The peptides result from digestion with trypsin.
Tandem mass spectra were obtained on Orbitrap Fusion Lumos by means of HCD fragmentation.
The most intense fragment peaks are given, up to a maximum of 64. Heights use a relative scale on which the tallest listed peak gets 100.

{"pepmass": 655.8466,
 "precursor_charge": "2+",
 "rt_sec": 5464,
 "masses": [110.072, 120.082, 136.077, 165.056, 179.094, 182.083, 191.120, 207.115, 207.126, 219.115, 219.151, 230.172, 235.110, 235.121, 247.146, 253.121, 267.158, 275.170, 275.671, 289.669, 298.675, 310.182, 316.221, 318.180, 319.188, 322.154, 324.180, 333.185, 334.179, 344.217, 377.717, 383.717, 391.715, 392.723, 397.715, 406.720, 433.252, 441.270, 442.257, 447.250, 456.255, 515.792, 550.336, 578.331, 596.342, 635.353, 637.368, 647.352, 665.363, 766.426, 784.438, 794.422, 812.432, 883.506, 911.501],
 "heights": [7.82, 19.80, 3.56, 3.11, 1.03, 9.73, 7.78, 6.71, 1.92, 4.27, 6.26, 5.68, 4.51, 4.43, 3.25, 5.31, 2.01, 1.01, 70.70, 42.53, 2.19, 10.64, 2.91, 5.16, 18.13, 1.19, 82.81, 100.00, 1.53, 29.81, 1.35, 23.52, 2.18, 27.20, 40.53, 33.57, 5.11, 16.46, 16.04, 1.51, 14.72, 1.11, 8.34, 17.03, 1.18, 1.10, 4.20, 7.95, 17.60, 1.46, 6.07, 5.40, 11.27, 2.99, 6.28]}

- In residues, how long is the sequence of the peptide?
  Length: 9 residues.

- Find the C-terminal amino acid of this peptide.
  Y, that is, tyrosine.

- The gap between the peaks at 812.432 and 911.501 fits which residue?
  The interval measures 99.069 and matches valine (V), residue mass 99.068.

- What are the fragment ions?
  110.072 H immonium; 120.082 F immonium; 136.077 Y immonium; 182.083 y1; 191.120 internal FA-CO; 207.126 internal PH-CO; 219.115 internal FA; 219.151 internal FV-CO; 230.172 cleaved tag; 235.110 y2-H2O; 235.121 internal PH; 247.146 internal FV; 253.121 y2; 316.221 a1; 322.154 internal PHS; 324.180 b4-H2O^2+; 333.185 b4^2+; 334.179 internal SFV; 344.217 b1; 397.715 b5-H2O^2+; 406.720 b5^2+; 441.270 b2; 447.250 b6-H2O^2+; 456.255 b6^2+; 550.336 a3; 578.331 b3; 637.368 a4; 647.352 b4-H2O; 665.363 b4; 784.438 a5; 794.422 b5-H2O; 812.432 b5; 883.506 a6; 911.501 b6

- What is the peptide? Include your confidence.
  [+229.1629]-NPHSFVFAY (confidence 0.99)

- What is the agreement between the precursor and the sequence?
  Calculation gives m/z 655.8402, hence an error of +9.8 ppm.